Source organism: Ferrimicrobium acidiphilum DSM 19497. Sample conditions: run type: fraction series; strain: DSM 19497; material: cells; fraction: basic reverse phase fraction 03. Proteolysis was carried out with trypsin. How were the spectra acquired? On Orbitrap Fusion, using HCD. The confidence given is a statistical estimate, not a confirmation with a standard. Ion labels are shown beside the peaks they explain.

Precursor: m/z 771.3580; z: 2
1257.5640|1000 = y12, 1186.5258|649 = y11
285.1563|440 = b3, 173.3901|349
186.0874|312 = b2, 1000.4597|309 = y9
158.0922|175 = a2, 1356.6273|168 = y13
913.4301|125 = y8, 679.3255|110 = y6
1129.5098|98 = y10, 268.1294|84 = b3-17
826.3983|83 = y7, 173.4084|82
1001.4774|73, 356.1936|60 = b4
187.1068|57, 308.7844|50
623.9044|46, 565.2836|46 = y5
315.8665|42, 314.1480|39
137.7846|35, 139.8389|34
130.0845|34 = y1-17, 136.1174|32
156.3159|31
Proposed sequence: NAVAGESSFNTTTDK
Assignment confidence: 99%
Mods: none
Chemical formula: C63H100N18O27
Monoisotopic mass: 1540.7005 Da
Error: +0.6 ppm
Bonds covered: 9 of 14
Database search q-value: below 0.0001
From protein: Receptor family ligand binding region (FEAC_17160, A0A0D8FU55)
Protein positions: 136-150
Precursor neutral mass: 1540.701 Da